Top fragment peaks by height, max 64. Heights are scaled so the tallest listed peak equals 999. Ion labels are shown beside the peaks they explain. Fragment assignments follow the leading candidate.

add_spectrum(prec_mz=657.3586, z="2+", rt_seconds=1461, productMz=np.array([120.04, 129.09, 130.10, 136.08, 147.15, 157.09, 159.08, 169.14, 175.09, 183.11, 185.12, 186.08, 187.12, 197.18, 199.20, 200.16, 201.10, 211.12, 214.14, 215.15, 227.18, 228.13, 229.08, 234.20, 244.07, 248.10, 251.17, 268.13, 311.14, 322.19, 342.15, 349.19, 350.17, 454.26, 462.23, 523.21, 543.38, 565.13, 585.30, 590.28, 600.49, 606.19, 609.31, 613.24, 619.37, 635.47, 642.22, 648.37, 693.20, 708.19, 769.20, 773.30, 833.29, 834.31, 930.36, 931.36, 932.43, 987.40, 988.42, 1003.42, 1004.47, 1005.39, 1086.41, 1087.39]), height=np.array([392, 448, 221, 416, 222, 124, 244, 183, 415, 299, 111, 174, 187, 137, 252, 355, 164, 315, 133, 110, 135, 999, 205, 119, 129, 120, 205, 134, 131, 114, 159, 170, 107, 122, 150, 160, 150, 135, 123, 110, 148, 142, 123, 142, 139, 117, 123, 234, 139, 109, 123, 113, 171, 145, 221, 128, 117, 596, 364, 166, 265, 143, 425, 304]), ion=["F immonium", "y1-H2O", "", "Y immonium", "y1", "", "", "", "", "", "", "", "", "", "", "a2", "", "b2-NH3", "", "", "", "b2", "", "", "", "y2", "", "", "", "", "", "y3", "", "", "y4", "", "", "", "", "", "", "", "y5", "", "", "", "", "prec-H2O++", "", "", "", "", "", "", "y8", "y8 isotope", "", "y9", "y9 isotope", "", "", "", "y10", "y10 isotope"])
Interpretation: LNVGGTYFLTTK
Match confidence: 99%
Lower-ranked matches: none
Elemental formula: C61H96N14O18
Calculated mass: 1312.7027 Da
Precursor mass error: -0.0 ppm
Share of listed intensity explained: 45%
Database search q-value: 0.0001
Source protein: EG:196F3.2 protein (inc, O76889)
Location: 26-37
Order not shown by the fragments: L1-N2, G5-Y7

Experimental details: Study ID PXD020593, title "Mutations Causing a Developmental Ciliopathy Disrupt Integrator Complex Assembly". The study's record names Drosophila melanogaster and Homo sapiens. Sample details: strain: S2. The proteins had been digested by trypsin. The data come from Orbitrap Fusion. Low-resolution MS/MS; allow 0.5 m/z on fragment masses.